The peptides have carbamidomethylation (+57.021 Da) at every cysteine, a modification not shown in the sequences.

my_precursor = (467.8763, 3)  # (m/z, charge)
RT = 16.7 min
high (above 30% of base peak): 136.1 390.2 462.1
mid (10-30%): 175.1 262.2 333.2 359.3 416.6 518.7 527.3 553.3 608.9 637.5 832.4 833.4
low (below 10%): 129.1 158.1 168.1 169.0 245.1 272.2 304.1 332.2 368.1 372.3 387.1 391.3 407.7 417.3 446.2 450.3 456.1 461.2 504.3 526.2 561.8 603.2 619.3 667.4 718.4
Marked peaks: y1 (175.1) | y2 (262.2) | y3 (333.2) | y4 (390.2) | y5 (553.3) | y6 (667.4) | y9^2 (527.3) | y10^2 (608.9) | y11^2 (637.5) | b6^2 (368.1) | y2-NH3 (245.1) | b2-H2O (168.1) | b4-H2O (446.2) | b5-NH3 (603.2) | b6-H2O^2 (359.3) | b7-NH3 (832.4) | b9-H2O^2 (526.2) | b10-H2O^2 (561.8) | b7-H2O^2 or b7-NH3^2 (416.6) | y9-NH3^2 or y9-H2O^2 (518.7) | parent-H2O^3 (462.1) | imm(Y) (136.1) | y4 iso1 (391.3)
Putative peptide: QGYDRDNYGASR [very strong]
Modifications: none
Theoretical neutral mass: 1400.6069 Da
Error: +0.1 ppm
Protein match: DUF2171 domain-containing protein (N4G62_07690, A0ABU5LPN5)
Measured neutral mass: 1400.607 Da
Residues the ladder does not order: D4-D6

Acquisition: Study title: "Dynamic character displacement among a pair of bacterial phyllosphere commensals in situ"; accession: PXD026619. The study's record names Rhizobium sp. Leaf68 and Sphingomonas sp. Leaf257. Two leaf commensal bacteria, Sphingomonas Leaf257 and Rhizobium Leaf68, were recovered from Arabidopsis phyllosphere after mono- or co-colonization and their proteomes compared. Growth on agar served as a reference to in planta conditions. The aim was to test whether co-occurrence shifts proteome allocation. Enzyme: trypsin. Precursors were fragmented using HCD; instrument: Orbitrap Fusion. Low-resolution MS/MS; allow 0.5 m/z on fragment masses.